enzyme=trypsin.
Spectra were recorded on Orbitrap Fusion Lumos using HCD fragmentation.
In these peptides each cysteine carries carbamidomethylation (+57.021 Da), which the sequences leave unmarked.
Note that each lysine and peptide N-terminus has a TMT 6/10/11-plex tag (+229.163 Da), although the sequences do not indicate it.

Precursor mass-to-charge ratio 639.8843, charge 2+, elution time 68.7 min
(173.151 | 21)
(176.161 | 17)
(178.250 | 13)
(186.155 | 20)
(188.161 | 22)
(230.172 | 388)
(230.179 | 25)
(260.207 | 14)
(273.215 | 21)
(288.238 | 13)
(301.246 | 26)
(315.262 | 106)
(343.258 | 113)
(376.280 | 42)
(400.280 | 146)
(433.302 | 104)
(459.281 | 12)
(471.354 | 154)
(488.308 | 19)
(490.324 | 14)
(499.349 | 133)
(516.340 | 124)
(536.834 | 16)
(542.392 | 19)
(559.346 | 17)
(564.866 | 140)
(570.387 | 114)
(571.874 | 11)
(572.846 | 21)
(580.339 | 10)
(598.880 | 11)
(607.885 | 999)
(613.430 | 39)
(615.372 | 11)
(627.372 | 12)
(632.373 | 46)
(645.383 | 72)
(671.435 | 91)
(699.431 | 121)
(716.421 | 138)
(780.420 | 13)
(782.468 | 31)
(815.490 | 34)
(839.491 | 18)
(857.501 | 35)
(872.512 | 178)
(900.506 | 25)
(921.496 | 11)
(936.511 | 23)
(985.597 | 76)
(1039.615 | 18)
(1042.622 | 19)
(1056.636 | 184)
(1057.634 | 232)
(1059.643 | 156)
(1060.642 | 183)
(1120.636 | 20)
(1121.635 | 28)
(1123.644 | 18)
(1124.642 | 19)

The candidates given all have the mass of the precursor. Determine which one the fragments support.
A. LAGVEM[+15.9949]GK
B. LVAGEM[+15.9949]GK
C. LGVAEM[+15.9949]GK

C
Ion matches (b and y): 7 for A, 7 for B and 10 for C.

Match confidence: secure, 99%
Annotated peaks: 376.28: y1, 433.30: y2, 580.34: y3, 780.42: y5, 936.51: y7, 343.26: b1, 400.28: b2, 499.35: b3, 570.39: b4, 699.43: b5, 516.34: y3-CH4SO, 645.38: y4-CH4SO, 716.42: y5-CH4SO, 815.49: y6-CH4SO, 872.51: y7-CH4SO, 782.47: b6-CH4SO, 839.49: b7-CH4SO, 315.26: a1, 471.35: a3, 542.39: a4, 671.44: a5, 607.89: parent-CH4SO 2+, 230.17: intact tag